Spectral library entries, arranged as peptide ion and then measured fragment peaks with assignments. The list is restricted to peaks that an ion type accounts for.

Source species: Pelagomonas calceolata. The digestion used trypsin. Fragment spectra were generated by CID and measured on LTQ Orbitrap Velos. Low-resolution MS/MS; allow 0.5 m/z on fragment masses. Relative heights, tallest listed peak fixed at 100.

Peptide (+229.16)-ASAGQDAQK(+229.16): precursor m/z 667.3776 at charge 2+
273.1	8	a1
301.1	15	b1
376.2	22	y1
388.2	16	b2
431.2	7	a3
459.2	12	b3
504.4	13	y2
516.3	9	b4
575.3	100	y3
576.5	35	y3 13C
644.3	5	b5
690.4	14	y4
759.4	85	b6
760.4	29	b6 13C
830.4	9	b7
875.4	18	y6
876.6	8	y6 13C
946.5	11	y7
958.5	9	b8
959.4	7	b8 13C
1033.6	24	y8
1034.5	9	y8 13C
Conf.: very high

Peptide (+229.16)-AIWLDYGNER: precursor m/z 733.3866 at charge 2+
273.2	4	a1
301.2	12	b1
386.3	5	a2
414.3	16	b2
415.2	2	b2 13C
475.3	2	y4
572.4	3	a3
600.4	16	b3
601.4	5	b3 13C
620.4	7	y5-H2O
638.4	100	y5
639.3	26	y5 13C
685.5	3	a4
753.4	4	y6
828.5	81	b5
829.5	28	b5 13C
866.5	6	y7
867.5	3	y7 13C
991.6	3	b6
1048.8	2	b7
1052.6	14	y8
1053.6	8	y8 13C
1162.6	3	b8
1165.6	7	y9
1166.6	5	y9 13C
1291.7	5	b9
1292.7	3	b9 13C
Conf.: very high

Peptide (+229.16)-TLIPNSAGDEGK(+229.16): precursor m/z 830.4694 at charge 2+
303.2	3	a1
331.2	17	b1
376.4	3	y1
416.3	9	a2 or y2-NH3
426.3	7	b2-H2O
433.3	13	y2
444.3	52	b2
445.3	10	b2 13C
529.4	16	a3
557.4	56	b3
558.4	16	b3 13C
562.4	24	y3
563.4	5	y3 13C
659.4	2	y4-H2O
734.5	9	y5
735.4	3	y5 13C
751.5	3	b5-NH3
768.6	3	b5
805.5	4	y6
892.5	5	y7
893.5	2	y7 13C
1080.5	3	b9-H2O
1085.6	4	y9-H2O
1086.7	6	y9-NH3
1098.7	12	b9
1099.7	5	b9 13C
1103.7	100	y9
1104.7	46	y9 13C
1216.8	7	y10
1217.8	4	y10 13C
1329.8	4	y11
1330.8	2	y11 13C
Conf.: very high